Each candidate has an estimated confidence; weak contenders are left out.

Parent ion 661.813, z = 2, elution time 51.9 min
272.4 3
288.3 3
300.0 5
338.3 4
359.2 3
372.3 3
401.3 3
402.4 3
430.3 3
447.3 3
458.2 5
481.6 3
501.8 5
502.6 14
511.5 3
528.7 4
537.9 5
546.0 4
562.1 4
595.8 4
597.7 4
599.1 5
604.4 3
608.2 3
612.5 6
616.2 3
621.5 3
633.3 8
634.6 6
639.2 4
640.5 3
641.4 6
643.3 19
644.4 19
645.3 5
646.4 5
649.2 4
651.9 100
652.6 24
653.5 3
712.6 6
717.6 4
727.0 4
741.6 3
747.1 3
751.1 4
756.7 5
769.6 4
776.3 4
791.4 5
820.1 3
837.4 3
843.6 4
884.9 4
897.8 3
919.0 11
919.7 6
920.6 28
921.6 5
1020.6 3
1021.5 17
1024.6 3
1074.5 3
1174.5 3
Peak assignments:
mz,ion
641.4,y5
1074.5,y9
447.3,b4-NH3
837.4,b8-NH3
652.6,prec-H2O++
Best candidate: FTTNFADGFFR
Match confidence: probable
Close rivals: none
Modifications: none
Calculated mass: 1321.6091 Da
Bond coverage: 2 of 10
Order not fixed by the main ion series: F1-T2, T3-A6, D7-R11

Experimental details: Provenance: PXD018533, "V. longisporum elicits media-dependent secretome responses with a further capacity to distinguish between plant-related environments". The material is from Verticillium longisporum. Conditions of this sample: strain: Vl43; material: culture supernatant (exoproteome); medium: simulated xylem medium; time: 4 days in test medium after 4 days pre-culture. Digestion protease: trypsin. Fragment spectra were generated by CID and measured on LTQ Orbitrap Velos. Low-resolution MS/MS; allow 0.5 m/z on fragment masses.